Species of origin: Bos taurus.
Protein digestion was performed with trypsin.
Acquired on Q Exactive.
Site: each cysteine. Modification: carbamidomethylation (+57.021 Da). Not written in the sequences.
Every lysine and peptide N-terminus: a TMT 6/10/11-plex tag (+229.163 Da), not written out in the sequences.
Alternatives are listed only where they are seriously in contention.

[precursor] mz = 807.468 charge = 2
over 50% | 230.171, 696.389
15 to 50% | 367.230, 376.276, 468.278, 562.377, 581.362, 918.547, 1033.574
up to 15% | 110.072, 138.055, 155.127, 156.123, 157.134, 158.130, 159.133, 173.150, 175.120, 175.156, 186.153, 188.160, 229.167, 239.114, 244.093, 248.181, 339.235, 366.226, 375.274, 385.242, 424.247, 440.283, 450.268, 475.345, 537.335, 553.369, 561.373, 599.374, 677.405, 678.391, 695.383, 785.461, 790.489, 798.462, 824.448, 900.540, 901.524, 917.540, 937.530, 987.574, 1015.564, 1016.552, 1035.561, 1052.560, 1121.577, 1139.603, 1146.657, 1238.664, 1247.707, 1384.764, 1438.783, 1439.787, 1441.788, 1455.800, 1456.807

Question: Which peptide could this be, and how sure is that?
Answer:
#1 HTLN[+0.9840]QIDSVK (prob. 0.99)

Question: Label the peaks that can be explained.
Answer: 376.276 is y1, 475.345 is y2, 562.377 is y3, 677.405 is y4, 790.489 is y5, 918.547 is y6, 1033.574 is y7, 1146.657 is y8, 1247.707 is y9, 367.230 is b1, 468.278 is b2, 581.362 is b3, 696.389 is b4, 824.448 is b5, 937.530 is b6, 1052.560 is b7, 1238.664 is b9, 900.540 is y6-H2O, 901.524 is y6-NH3, 1015.564 is y7-H2O, 1016.552 is y7-NH3, 450.268 is b2-H2O, 1121.577 is b8-H2O, 339.235 is a1, 440.283 is a2, 553.369 is a3, 798.462 is parent-H2O++, 244.093 is internal N[+0.9840]Q, 110.072 is imm H, 230.171 is tag ion

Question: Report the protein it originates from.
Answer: Alpha-2-HS-glycoprotein (AHSG, P12763), residues 58 to 67.

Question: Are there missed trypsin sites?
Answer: Missed sites: 0.

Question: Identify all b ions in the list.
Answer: b1, b2, b3, b4, b5, b6, b7 and b9.